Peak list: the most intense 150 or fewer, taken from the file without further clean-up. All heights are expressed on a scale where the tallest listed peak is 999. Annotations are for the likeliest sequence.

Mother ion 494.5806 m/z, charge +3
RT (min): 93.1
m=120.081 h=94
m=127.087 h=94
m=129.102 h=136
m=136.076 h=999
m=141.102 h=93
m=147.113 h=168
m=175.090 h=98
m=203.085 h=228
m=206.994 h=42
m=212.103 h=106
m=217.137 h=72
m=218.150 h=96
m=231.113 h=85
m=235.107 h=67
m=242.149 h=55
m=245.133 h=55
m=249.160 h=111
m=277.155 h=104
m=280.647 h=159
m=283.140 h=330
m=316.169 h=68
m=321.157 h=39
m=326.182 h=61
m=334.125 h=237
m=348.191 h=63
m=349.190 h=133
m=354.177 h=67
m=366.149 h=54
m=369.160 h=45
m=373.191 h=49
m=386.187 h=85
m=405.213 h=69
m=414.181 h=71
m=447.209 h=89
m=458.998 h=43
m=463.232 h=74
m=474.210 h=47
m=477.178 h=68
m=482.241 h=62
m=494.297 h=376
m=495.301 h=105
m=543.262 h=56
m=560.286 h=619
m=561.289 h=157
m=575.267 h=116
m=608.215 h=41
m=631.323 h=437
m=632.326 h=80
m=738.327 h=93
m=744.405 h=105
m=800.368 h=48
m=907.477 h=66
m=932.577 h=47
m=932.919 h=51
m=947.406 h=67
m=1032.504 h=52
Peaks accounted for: 147.113: y(1); 349.190: y(3); 463.232: y(4); 560.286: y(5); 280.647: y(5)(2+); 631.323: y(6); 316.169: y(6)(2+); 744.405: y(7); 907.477: y(8); 203.085: b(2); 334.125: b(3); 447.209: b(4); 575.267: b(5); 738.327: b(6); 129.102: y(1)-H2O; 543.262: y(5)-NH3; 175.090: a(2); 212.103: PN internal; 217.137: ML-CO internal; 242.149: LQ internal; 245.133: ML internal; 249.160: YL-CO internal; 277.155: YL internal; 283.140: APN internal; 348.191: YLA internal; 354.177: APNA internal; 373.191: MLQ internal; 405.213: LQY internal; 414.181: PNAM internal; 136.076: imm Y; 561.289: y(5) 13C; 632.326: y(6) 13C
Ranking: {"MAMLQYLAPNAMK": "99%"}
Modifications: none
Calculated mass: 1480.7240 Da
Precursor mass error: -2.7 ppm
Bond coverage: 10 of 12
Source protein: Zinc finger CCHC domain-containing protein 8 homolog (LOC113491755, A0A7E5V8V2)
Residues whose order the peaks leave open: M1-A2, A11-M12

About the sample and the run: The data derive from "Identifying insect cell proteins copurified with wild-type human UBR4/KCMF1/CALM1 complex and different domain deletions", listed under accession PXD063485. The sample was prepared from Trichoplusia ni. Sample details: strain: High Five cells; material: purified recombinant human UBR4/KCMF1/CALM1 complex with copurified insect proteins; extract: HisTrap affinity and size-exclusion purification. Enzymatic digestion was performed using trypsin. Which instrument and fragmentation? Orbitrap Exploris 480 and HCD.